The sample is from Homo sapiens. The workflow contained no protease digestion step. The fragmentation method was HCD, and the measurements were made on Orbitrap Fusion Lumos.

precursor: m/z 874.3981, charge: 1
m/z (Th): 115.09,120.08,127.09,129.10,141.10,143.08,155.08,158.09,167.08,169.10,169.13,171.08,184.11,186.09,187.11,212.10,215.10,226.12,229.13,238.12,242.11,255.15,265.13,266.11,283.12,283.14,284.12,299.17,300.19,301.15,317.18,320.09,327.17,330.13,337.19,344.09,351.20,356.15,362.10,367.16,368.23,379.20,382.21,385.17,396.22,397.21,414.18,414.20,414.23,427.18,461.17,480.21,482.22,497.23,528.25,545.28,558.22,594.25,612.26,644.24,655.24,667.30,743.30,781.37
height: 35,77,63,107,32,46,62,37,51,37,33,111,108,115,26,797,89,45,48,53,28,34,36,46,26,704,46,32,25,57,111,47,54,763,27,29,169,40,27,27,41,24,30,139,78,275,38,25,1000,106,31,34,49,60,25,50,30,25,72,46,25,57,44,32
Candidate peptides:
* VDDMPNAL | 99%
Modified residues: none | Formula: C36H59N9O14S | Monoisotopic mass: 873.3902 Da | Organism: Homo sapiens | Order not fixed by the main ion series: V1-D2, N6-A7
What each peak is:
a_2 187.11
b_2 215.10
internal-PNA 283.14
y_3-H2O 299.17
y_3 317.18
b_3 330.13
internal-DDM 362.10
y_4-H2O 396.22
y_4-NH3 397.21
internal-MPNA 414.18
y_4 414.23
b_4 461.17
y_5-NH3 528.25
y_5 545.28
b_5 558.22
b_6-NH3 655.24
b_7 743.30